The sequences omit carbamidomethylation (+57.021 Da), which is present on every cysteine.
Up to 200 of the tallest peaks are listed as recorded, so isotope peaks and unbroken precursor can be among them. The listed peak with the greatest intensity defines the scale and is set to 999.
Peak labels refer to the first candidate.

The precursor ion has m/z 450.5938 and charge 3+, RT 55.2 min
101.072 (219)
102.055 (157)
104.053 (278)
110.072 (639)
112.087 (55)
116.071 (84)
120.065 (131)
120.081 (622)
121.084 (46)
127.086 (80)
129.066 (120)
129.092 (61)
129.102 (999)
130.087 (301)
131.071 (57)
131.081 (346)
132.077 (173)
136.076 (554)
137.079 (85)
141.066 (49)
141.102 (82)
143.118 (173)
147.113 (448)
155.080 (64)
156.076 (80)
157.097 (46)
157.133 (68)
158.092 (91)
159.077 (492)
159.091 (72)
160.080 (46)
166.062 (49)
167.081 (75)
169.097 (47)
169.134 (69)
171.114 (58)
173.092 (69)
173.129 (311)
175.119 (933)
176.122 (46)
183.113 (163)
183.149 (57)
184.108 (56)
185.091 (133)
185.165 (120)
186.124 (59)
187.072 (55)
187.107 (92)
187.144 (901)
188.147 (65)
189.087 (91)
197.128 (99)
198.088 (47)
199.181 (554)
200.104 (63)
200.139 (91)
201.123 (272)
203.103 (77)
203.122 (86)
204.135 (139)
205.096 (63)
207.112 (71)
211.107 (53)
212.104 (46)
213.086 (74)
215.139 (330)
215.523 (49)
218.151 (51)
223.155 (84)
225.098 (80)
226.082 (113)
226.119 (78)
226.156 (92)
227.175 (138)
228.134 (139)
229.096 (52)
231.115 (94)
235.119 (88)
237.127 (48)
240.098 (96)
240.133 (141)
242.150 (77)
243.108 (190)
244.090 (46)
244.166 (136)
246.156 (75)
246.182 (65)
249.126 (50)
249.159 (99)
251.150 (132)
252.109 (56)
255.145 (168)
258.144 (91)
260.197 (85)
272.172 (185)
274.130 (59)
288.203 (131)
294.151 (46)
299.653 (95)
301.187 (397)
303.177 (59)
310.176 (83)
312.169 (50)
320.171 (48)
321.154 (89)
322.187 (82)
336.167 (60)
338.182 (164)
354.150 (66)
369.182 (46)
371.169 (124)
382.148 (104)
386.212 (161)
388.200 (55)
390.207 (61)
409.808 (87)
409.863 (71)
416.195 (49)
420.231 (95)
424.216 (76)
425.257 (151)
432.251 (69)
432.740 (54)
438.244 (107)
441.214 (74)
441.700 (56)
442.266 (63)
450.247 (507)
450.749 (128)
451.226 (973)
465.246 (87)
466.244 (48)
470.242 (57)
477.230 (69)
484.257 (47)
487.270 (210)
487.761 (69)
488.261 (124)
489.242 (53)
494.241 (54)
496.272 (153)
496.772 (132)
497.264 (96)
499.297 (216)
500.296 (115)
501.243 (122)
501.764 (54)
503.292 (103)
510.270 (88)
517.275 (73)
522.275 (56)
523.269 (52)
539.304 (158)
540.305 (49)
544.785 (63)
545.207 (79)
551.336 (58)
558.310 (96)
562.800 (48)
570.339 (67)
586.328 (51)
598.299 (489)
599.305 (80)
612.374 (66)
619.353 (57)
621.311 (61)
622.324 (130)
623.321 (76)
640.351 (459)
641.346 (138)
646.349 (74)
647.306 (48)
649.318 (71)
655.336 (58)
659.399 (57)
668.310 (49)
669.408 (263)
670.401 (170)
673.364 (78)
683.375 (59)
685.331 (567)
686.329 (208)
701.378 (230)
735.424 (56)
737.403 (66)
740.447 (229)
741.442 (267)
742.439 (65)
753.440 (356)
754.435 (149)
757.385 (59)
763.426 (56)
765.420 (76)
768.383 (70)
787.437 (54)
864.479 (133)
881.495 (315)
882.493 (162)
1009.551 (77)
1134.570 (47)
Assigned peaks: 101.072 -> immonium Q, 110.072 -> immonium H, 112.087 -> immonium R-NH3, 158.092 -> y1-NH3, 175.119 -> y1, 176.122 -> y1 M+1, 199.181 -> a2, 227.175 -> b2, 288.203 -> y2, 312.169 -> y5-NH3(2+), 371.169 -> internal-NQQ, 425.257 -> y3, 432.740 -> y7-NH3(2+), 496.272 -> y8-H2O(2+), 496.772 -> y8-H2O(2+) M+1, 522.275 -> y4-NH3, 523.269 -> b9-NH3(2+), 539.304 -> y4, 540.305 -> y4 M+1, 640.351 -> y5, 735.424 -> y6-H2O, 753.440 -> y6, 881.495 -> y7, 882.493 -> y7 M+1, 1009.551 -> y8
Leading candidate: ILNQQLTNHIR
Estimated probability: 99%
PTMs: none
Calculated mass: 1348.7575 Da
Mass error: +1.5 ppm
Bond coverage: 9 of 10
Protein: dynamin GTPase (DPMN_149681, A0A9D4J4X5)
Measured neutral mass: 1348.760 Da
Looks chimeric with: KQMVVDVLHPGK [z=3] - 147.113 -> y1, 204.135 -> y2, 301.187 -> y3, 388.200 -> b3, 438.244 -> y4, 487.270 -> b4, 765.420 -> y7

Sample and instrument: Source organism: Dreissena rostriformis bugensis. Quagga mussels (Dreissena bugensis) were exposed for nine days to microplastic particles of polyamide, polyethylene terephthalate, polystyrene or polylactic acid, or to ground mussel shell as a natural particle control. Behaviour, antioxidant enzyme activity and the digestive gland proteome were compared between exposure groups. Recorded for this sample: material: digestive gland. Protease: trypsin. Instrument used: Q Exactive HF-X.